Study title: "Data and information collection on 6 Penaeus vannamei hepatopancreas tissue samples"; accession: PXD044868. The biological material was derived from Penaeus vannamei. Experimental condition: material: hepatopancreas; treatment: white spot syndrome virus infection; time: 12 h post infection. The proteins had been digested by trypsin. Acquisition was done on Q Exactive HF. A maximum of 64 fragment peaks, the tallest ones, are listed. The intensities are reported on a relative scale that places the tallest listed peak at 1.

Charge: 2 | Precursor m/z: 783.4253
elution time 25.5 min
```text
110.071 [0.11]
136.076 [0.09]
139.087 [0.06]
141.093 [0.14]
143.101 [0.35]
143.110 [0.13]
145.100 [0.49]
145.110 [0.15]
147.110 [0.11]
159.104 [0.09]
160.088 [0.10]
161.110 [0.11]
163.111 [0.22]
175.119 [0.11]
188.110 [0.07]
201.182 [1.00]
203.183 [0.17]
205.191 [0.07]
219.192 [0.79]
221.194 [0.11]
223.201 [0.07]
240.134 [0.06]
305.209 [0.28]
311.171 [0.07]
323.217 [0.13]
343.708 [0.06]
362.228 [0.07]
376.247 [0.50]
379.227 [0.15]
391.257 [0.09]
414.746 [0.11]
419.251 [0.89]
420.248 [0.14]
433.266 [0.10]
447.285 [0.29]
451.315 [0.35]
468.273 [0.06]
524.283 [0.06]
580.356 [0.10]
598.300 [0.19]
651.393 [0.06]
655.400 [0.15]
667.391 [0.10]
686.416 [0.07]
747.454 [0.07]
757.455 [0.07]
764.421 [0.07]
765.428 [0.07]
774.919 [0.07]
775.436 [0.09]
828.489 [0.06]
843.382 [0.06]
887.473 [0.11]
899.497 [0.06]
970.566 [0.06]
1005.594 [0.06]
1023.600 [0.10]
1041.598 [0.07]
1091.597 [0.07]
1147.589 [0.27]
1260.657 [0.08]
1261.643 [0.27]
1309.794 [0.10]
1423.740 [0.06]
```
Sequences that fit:
1. [iTRAQ8plex]-NPYGYSEK[iTRAQ8plex] 99%
Modified residues: an iTRAQ 8-plex tag on the N-terminus and an iTRAQ 8-plex tag on K8; Formula: C57[13C]14H108N16[15N]2O21; Monoisotopic mass: 1564.8347 Da; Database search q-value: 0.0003
Peak annotations:
136.076: imm. Y
305.209: intact tag
391.257: a1
419.251: b1
451.315: y1
580.356: y2
667.391: y3
887.473: y5
1147.589: y7